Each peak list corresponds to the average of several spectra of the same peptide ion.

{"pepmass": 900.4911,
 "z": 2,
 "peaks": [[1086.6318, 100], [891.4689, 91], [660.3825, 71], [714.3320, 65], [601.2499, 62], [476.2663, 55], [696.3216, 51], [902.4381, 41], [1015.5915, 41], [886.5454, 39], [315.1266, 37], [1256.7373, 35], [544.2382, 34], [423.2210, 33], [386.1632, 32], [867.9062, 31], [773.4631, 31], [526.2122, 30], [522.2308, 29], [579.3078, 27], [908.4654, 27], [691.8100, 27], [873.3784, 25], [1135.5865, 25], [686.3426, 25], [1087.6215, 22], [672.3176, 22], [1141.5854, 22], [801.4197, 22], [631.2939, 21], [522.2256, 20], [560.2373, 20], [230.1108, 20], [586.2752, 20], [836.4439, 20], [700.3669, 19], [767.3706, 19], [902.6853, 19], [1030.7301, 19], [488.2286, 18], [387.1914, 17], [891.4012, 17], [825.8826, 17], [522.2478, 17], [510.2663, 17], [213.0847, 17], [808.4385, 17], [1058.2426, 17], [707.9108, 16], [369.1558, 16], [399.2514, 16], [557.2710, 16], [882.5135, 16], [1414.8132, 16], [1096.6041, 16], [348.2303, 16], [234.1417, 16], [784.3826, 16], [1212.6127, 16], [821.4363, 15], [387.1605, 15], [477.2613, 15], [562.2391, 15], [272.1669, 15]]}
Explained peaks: 230.11 (internal AGT); 234.14 (y2); 315.13 (b4); 386.16 (b5); 387.16 (b5 iso1); 476.27 (y4); 477.26 (y4 iso1); 526.21 (b7-H2O); 544.24 (b7); 601.25 (b8); 660.38 (y6); 686.34 (a9); 696.32 (b9-H2O); 707.91 (y14²⁺); 714.33 (b9); 767.37 (b10-H2O); 773.46 (y7); 836.44 (y17²⁺); 886.55 (y8); 891.47 (parent-H2O²⁺); 1015.59 (y9); 1086.63 (y10); 1087.62 (y10 iso1); 1256.74 (y12); 1414.81 (y14)
Peptide: GAGEAGTGIAELIALEISK, 0.99
Elemental formula: C78H134N20O28; Matched intensity: 55%; Protein: NADP-dependent malic enzyme, chloroplastic (MOD1, P16243); Protein's organism: Zea mays; Order taken from the database: G1-A2, G3-E4, G6-T7, A14-L15, E16-I17, S18-K19

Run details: Source organism: Zea mays. The fragmentation method was CID.